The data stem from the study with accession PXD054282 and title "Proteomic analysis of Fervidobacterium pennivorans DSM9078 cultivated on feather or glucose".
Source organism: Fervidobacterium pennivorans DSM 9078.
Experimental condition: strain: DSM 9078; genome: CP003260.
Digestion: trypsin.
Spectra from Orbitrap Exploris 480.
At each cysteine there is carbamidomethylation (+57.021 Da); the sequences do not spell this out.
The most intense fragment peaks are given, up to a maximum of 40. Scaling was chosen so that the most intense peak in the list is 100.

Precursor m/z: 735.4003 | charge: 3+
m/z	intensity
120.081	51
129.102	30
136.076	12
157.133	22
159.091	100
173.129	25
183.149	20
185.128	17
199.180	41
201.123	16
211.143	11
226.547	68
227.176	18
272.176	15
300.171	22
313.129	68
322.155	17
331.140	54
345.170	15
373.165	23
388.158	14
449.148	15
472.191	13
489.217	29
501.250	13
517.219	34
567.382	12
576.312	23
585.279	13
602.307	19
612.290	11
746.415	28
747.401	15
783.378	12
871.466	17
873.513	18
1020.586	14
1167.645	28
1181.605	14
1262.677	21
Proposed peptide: IIEIDETKPIVAVVMDQYK
Estimated confidence: about even
Could also be: nothing close
Observed mass: 2203.179 Da
Peaks accounted for: 129.102: y1-H2O; 136.076: immonium Y; 199.180: a2; 227.176: b2; 746.415: y13(2+); 783.378: y6; 1262.677: y11